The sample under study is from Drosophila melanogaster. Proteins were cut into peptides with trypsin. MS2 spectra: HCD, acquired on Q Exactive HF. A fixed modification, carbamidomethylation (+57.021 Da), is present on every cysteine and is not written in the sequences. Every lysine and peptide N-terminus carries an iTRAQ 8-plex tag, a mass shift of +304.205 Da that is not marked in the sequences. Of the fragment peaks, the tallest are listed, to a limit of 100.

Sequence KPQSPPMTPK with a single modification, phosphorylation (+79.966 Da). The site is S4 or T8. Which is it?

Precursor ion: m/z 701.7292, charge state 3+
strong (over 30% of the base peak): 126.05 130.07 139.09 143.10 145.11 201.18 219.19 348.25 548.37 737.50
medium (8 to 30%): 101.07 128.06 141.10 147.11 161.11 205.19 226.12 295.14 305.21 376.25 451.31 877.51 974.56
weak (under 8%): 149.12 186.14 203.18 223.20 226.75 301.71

site: S4 | peptide: KPQS(ph)PPMTPK. Ion(s) y5 at 877.51 and y6 at 974.56: match for S4, no match for T8.

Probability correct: 0.95
Fragment matches:
immonium Q 101.07
whole tag 305.21
y1 451.31
y2 548.37
b1 737.50
y5 877.51
y6 974.56